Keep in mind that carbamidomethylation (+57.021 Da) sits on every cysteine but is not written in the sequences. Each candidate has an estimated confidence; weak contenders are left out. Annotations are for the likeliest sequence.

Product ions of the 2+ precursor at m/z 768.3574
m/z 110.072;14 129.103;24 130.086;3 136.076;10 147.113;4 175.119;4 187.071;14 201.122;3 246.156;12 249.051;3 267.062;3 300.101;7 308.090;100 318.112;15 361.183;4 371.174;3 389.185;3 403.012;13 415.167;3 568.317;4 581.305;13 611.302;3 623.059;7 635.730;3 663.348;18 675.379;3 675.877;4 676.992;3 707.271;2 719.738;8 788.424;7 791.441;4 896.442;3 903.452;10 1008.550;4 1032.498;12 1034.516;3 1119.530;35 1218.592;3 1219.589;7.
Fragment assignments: 175.119 -> y1, 246.156 -> y2, 361.183 -> y3, 788.424 -> y8, 903.452 -> y9, 1032.498 -> y10, 1119.530 -> y11, 1218.592 -> y12, 187.071 -> b2, 318.112 -> b3, 300.101 -> b3-H2O
ID: EGMVSEDGSGLLDAR [very high]
PTMs: none
Molecular formula: C61H102N18O26S
Calculated monoisotopic mass: 1534.6933 Da
Precursor error: +4.5 ppm
Taxon: Ixodes scapularis
Residues whose order the peaks leave open: E1-G2, G8-L12

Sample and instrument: Sample details: organism: Ixodes scapularis; material: saliva. Protein cleavage by trypsin. Run on Q Exactive.